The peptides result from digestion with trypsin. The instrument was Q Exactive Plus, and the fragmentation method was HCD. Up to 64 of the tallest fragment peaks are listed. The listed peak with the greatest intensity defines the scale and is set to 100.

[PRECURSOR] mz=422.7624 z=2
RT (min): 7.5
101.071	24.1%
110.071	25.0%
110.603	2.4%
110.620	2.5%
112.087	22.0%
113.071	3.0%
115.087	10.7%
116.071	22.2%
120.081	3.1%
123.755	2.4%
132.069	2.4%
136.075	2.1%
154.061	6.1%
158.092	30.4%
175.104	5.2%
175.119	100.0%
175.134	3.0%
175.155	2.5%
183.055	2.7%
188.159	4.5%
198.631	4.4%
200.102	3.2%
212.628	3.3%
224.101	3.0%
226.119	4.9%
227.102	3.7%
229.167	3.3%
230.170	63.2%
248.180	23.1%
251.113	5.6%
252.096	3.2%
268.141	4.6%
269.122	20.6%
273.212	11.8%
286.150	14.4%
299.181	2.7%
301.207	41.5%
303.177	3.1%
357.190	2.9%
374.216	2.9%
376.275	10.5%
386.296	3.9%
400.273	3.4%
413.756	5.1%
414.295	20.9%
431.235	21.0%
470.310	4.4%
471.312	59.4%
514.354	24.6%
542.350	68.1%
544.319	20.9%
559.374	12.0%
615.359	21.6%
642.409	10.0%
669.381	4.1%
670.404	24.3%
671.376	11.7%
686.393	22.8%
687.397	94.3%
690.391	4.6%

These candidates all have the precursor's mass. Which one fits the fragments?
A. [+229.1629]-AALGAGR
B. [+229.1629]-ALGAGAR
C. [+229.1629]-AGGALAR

It is B, [+229.1629]-ALGAGAR.

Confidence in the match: good, 95%
Fragment annotation: 112.087 (immonium R-17) | 158.092 (y1-17) | 175.119 (y1) | 200.102 (int(AGA)) | 230.170 (whole tag) | 273.212 (a1) | 286.150 (y3-17) | 301.207 (b1) | 303.177 (y3) | 357.190 (y4-17) | 374.216 (y4) | 386.296 (a2) | 413.756 (p-18^2) | 414.295 (b2) | 431.235 (y5) | 471.312 (b3) | 514.354 (a4) | 542.350 (b4) | 544.319 (y6) | 642.409 (a6) | 670.404 (b6)